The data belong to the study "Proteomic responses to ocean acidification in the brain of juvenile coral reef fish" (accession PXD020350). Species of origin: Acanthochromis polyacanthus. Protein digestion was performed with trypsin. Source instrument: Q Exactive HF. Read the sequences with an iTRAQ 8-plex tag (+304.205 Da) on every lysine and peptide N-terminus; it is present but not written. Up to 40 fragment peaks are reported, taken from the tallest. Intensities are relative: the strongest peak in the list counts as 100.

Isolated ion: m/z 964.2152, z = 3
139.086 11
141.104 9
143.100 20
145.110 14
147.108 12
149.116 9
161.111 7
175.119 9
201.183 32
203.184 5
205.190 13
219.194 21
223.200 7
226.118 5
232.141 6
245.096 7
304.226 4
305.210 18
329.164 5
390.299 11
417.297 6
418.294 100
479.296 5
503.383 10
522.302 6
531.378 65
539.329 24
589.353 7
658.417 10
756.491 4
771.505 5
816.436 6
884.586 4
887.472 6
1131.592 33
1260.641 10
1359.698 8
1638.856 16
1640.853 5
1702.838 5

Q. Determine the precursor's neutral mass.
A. (m/z − 1.00728) × 3 = 2889.624 Da.

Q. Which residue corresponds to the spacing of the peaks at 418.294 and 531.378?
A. The distance between the peaks is 113.084, which fits the residue mass of leucine or isoleucine (L/I), 113.084.

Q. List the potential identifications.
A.
#1 LIPQKPM(ox)VVEPFANYPPLGR: firm

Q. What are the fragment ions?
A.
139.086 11 ?
141.104 9 ?
143.100 20 ?
145.110 14 ?
147.108 12 ?
149.116 9 ?
161.111 7 ?
175.119 9 y1
201.183 32 ?
203.184 5 ?
205.190 13 ?
219.194 21 ?
223.200 7 ?
226.118 5 internal PQ
232.141 6 y2
245.096 7 internal PM(ox)
304.226 4 ?
305.210 18 intact tag
329.164 5 ?
390.299 11 a1
417.297 6 ?
418.294 100 b1
479.296 5 ?
503.383 10 a2
522.302 6 y5-NH3
531.378 65 b2
539.329 24 y5
589.353 7 ?
658.417 10 internal PQK
756.491 4 b4
771.505 5 internal IPQK
816.436 6 y7
884.586 4 ?
887.472 6 y8
1131.592 33 y10
1260.641 10 y11
1359.698 8 y12
1638.856 16 y15-CH4SO
1640.853 5 ?
1702.838 5 y15

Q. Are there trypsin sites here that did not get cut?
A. Missed sites: 0.